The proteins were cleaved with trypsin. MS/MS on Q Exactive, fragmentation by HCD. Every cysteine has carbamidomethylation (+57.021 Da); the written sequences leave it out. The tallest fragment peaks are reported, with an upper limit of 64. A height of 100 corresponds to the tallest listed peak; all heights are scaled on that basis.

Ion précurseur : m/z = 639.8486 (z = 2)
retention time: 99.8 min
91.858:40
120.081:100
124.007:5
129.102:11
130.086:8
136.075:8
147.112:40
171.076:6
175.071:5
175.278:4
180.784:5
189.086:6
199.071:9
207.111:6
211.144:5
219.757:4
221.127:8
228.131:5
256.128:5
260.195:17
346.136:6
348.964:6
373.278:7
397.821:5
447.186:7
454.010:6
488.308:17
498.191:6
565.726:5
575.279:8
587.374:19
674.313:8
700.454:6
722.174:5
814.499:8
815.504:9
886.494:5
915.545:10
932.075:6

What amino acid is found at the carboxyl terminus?
Lysine (K)

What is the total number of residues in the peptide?
11 residues in total.

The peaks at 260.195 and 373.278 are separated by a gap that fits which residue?
The residue mass of leucine or isoleucine (L/I) is 113.084, which matches the gap of 113.083.

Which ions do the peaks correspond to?
147.112: y1, 260.195: y2, 373.278: y3, 488.308: y4, 587.374: y5, 700.454: y6, 814.499: y7, 915.545: y8, 129.102: y1-H2O, 130.086: y1-NH3, 199.071: b2-H2O, 346.136: b3-H2O, 447.186: b4-H2O, 674.313: b6-H2O, 189.086: a2, 228.131: internal NL, 120.081: Imm-F

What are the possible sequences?
- ESFTNLVDILK: 99%

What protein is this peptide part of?
Serine/threonine-protein kinase GIN4 (GIN4, Q12263), residues 821 to 831.